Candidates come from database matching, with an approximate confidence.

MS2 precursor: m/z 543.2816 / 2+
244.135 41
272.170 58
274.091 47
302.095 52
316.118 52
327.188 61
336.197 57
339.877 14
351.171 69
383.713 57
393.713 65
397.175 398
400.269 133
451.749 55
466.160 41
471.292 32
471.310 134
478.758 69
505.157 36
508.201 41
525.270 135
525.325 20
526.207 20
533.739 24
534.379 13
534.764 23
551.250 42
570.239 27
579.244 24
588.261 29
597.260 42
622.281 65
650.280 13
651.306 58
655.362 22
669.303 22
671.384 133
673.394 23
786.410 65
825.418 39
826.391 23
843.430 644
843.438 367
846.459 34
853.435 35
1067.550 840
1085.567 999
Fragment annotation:
| m/z | ion |
|---|---|
| 272.17 | y2 |
| 400.27 | y3 |
| 471.31 | y4 |
| 671.38 | y6 |
| 336.20 | y6++ |
| 786.41 | y7 |
| 393.71 | y7++ |
| 843.43 | y8 |
| 478.76 | y9++ |
| 525.33 | y5-NH3 |
| 327.19 | y6-H2O++ |
| 825.42 | y8-H2O |
| 826.39 | y8-NH3 |
| 397.18 | b4-H2O |
| 526.21 | b5-H2O |
| 597.26 | b6-H2O |
| 534.76 | prec-NH3++ |
Best hit: EIGDEAAKPR (confidence 99%)
Mods: none
Molecular formula: C45H76N14O17
Theoretical neutral mass: 1084.5513 Da
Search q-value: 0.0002
Taxon: Brucella abortus
Measured neutral mass: 1084.549 Da

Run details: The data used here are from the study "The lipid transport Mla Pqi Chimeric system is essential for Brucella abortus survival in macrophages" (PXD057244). This one is from Brucella abortus. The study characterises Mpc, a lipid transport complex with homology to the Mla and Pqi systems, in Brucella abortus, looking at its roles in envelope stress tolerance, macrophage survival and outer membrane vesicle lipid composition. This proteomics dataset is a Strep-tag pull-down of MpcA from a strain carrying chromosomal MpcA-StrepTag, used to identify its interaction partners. Recorded for this sample: material: cell lysate; extract: Strep-tag affinity pull-down of MpcA (MagStrep XT beads). The protease here was trypsin. Acquisition was done on timsTOF Pro.